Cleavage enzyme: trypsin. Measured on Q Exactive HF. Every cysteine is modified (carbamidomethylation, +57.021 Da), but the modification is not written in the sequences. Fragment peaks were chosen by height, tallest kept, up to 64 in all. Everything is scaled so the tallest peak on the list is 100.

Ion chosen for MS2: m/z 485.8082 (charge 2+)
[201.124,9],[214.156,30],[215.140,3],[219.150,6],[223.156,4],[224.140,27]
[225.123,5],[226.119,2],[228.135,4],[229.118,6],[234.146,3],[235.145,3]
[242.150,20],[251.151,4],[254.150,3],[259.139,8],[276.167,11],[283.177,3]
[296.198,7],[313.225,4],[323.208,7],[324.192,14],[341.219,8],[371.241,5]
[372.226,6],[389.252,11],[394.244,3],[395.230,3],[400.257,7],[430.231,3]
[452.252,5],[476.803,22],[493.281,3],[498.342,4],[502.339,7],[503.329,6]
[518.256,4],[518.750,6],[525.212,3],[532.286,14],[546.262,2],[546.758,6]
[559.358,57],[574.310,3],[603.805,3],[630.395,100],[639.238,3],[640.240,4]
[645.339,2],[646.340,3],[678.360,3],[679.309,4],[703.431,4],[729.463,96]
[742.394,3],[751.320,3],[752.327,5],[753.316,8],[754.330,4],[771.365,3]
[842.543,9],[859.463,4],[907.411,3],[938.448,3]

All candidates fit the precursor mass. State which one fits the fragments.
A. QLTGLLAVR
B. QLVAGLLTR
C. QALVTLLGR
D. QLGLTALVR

Answer: B

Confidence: 99%
Peak annotations:
| m/z | ion |
|---|---|
| 214.156 | a2 |
| 215.140 | int(LT) |
| 224.140 | b2-H2O |
| 225.123 | b2-NH3 |
| 228.135 | int(VAG) |
| 242.150 | b2 |
| 259.139 | y2-NH3 |
| 276.167 | y2 |
| 313.225 | a3 |
| 323.208 | b3-H2O |
| 324.192 | b3-NH3 |
| 341.219 | b3 |
| 371.241 | y3-H2O |
| 372.226 | y3-NH3 |
| 389.252 | y3 |
| 394.244 | b4-H2O |
| 395.230 | b4-NH3 |
| 452.252 | b5-NH3 |
| 476.803 | p-H2O 2+ |
| 502.339 | y4 |
| 559.358 | y5 |
| 630.395 | y6 |
| 729.463 | y7 |
| 842.543 | y8 |